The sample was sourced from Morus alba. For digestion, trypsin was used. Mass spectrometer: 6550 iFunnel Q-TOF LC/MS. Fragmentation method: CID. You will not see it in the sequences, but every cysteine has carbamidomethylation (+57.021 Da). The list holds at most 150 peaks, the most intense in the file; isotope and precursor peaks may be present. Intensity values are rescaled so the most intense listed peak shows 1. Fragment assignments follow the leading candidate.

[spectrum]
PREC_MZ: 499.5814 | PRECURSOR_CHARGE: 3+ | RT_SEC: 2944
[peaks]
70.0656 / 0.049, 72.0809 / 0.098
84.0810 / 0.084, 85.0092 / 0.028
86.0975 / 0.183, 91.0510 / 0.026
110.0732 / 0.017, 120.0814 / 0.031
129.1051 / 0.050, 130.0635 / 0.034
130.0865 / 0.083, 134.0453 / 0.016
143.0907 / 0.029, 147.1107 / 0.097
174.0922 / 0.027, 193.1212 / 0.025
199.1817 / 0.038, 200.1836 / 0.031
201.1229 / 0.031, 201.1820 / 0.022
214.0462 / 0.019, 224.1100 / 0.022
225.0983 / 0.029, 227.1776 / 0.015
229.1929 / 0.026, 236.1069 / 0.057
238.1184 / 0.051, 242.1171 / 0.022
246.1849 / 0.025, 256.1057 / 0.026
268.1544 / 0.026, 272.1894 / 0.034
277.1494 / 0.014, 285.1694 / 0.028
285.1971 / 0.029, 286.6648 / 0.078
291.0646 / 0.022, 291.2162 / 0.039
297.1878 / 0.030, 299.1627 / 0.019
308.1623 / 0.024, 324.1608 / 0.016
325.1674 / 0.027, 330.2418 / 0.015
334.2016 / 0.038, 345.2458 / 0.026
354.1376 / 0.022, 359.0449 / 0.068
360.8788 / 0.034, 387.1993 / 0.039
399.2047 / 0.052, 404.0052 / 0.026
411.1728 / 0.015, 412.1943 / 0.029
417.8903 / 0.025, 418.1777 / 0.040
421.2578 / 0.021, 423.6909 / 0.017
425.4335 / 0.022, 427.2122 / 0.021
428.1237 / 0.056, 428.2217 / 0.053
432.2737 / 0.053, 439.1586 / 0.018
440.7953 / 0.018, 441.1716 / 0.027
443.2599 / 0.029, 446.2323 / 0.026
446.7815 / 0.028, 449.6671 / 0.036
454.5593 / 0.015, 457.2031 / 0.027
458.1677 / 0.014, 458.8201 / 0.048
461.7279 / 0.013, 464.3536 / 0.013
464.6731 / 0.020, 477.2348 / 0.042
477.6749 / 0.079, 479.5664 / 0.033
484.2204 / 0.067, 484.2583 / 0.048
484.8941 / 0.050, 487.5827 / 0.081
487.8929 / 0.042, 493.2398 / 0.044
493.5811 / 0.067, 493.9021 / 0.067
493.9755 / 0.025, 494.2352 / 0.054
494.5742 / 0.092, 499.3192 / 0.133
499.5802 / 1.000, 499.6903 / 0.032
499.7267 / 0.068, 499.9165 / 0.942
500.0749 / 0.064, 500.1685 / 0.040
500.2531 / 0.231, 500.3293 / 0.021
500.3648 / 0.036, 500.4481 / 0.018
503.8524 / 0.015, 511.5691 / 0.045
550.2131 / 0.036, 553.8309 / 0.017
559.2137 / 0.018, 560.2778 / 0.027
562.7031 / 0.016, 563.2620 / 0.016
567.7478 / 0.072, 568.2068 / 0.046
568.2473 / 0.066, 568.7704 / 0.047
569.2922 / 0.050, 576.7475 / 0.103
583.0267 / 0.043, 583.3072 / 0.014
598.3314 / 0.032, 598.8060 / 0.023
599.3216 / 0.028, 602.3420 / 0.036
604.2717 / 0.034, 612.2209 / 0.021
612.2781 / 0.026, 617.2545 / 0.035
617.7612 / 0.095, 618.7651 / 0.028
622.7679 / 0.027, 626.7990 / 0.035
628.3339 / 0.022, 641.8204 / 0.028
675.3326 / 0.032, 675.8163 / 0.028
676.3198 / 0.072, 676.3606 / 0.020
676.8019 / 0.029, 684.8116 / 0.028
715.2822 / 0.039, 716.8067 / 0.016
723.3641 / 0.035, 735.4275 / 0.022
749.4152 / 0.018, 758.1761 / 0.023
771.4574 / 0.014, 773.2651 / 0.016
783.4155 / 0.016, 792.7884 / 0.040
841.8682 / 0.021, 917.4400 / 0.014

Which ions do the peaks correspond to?
72.0809 immonium V; 84.0810 immonium K-NH3; 120.0814 immonium F; 130.0865 y1-NH3; 147.1107 y1; 246.1849 y2; 285.1694 y5++; 324.1608 HSV internal; 345.2458 y3; 354.1376 SHE internal; 399.2047 y10+++; 411.1728 a3; 432.2737 y4; 439.1586 b3; 493.5811 precursor-H2O+++; 493.9021 precursor-NH3+++; 494.2352 precursor-NH3+++ M+1; 494.5742 precursor-NH3+++ M+2; 550.2131 b4-H2O; 567.7478 b9-H2O++; 568.2068 b4; 568.2473 b9-H2O++ M+1; 576.7475 b9++; 617.7612 b10-NH3++; 641.8204 y11++; 675.8163 b11++; 715.2822 b5

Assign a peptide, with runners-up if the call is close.
1) (fo)-WSHEFVNHSVVK | probable, 85%